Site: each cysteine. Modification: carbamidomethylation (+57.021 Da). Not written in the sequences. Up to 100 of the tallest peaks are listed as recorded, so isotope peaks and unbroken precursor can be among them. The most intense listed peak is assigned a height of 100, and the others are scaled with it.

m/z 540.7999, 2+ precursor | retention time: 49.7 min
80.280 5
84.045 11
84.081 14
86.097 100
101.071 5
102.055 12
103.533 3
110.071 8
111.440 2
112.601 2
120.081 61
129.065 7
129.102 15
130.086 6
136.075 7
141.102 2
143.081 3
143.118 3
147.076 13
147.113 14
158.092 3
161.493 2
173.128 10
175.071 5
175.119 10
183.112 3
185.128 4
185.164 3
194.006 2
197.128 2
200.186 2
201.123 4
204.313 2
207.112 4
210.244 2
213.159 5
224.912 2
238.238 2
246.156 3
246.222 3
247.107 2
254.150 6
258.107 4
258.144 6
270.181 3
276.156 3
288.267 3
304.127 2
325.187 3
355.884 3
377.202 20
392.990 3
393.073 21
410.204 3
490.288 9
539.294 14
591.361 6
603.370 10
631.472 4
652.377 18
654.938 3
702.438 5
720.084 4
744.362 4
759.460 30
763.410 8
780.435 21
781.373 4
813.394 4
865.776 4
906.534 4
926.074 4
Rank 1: SSFGVLITEK 0.99
Modified residues: none
Molecular formula: C49H81N11O16
Mass error: -1.0 ppm
Intensity explained: 58%
Bond coverage: 8 of 9
Observed mass: 1079.585 Da
Ion assignments: y1 147.11, y2 276.16, y3 377.20, y4 490.29, y5 603.37, y6 702.44, y7 759.46, y8 906.53, b2 175.07, y1-H2O 129.10, y1-NH3 130.09, y2-H2O 258.14, b3-H2O 304.13, a2 147.08, internal-VL-CO 185.16, internal-VL 213.16, internal-GVL 270.18, imm. E-H2O 84.05, imm. K-NH3 84.08, imm. L/I 86.10, imm. E 102.06, imm. F 120.08

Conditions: The specimen is from Schistosoma mansoni. Sample details: material: esophageal fragment of adult worm; time: adult, 45 days after mouse infection. Digested with trypsin. MS used: Q Exactive HF.